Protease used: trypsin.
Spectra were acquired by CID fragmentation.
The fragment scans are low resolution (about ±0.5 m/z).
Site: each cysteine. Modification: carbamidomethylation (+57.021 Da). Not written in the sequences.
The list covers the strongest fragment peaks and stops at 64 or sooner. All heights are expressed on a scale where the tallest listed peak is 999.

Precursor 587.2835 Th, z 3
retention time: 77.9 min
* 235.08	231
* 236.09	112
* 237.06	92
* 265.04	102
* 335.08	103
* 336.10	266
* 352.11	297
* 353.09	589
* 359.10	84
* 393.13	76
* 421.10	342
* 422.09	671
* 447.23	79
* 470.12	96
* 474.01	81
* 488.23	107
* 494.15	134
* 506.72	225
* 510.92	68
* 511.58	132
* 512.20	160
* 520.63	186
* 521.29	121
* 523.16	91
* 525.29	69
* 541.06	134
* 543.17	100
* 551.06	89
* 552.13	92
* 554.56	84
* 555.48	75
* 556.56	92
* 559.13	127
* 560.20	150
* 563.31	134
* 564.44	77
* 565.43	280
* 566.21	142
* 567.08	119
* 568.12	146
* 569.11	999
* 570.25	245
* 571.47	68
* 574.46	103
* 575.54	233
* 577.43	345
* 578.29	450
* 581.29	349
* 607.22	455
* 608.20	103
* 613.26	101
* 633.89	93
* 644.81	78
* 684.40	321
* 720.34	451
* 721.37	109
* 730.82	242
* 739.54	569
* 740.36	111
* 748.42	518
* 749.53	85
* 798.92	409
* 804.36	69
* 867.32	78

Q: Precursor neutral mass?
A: 1758.829 Da, obtained as 3 × (m/z − 1.00728).

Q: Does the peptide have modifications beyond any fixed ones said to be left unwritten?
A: Yes, it bears oxidation on M6.

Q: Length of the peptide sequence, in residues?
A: A total of 14 residues.

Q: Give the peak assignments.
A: y5 (607.22); y6 +I (720.34); y7 +F (867.32); y9²⁺ +M[+15.9949]D (565.43); y11²⁺ +TH (684.40); y12²⁺ +Q (748.42); y13²⁺ +T (798.92); b2 +YT (265.04); b3 +Q (393.13); b7²⁺ (447.23); b8²⁺ +F (520.63); b9²⁺ +I (577.43); b5-H2O (613.26); b4 or y4 (494.15); y10²⁺ or b10²⁺ (633.89); precursor-H2O³⁺ (581.29); y5 isotope (608.20); y6 isotope (721.37)

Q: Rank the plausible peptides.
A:
1) YTQTHM[+15.9949]DFIIEAFK | confident, 99%